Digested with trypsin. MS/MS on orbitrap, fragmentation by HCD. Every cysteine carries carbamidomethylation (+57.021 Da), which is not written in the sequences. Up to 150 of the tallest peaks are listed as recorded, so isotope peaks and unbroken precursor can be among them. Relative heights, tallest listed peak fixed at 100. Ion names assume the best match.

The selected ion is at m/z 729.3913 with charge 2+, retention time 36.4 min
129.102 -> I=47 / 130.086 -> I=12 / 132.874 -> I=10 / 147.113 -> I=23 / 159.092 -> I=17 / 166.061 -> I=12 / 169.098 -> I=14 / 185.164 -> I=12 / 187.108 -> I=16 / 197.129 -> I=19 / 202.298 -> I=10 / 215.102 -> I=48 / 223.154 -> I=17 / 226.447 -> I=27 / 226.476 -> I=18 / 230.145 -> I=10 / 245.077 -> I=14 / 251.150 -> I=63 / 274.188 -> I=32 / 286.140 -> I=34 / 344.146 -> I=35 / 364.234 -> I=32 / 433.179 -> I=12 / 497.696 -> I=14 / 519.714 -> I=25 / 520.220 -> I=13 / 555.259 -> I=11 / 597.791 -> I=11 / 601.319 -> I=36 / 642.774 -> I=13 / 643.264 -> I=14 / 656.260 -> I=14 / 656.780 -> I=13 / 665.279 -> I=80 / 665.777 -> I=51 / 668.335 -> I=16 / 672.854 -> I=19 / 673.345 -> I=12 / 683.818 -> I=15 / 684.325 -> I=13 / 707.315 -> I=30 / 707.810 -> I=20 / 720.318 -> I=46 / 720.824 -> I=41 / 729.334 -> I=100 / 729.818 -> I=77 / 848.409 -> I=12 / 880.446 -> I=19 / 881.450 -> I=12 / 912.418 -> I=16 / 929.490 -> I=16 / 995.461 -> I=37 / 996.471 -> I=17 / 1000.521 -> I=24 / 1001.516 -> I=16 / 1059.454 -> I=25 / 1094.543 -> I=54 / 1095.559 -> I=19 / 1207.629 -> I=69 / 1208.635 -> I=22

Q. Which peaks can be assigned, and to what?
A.
m/z 223.154: a(2)
m/z 251.150: b(2)
m/z 274.188: y(2)
m/z 364.234: b(3)
m/z 672.854: y(11) 2+
m/z 880.446: y(7)
m/z 881.450: y(7) isotope
m/z 995.461: y(8)
m/z 996.471: y(8) isotope
m/z 1094.543: y(9)
m/z 1207.629: y(10)
m/z 1208.635: y(10) isotope

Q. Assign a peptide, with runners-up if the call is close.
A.
1) LHLVDLQYSDVR (prob. 99%)

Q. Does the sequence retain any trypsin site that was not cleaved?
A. No, none.

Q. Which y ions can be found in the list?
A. y2, y7, y8, y9, y10 and y11.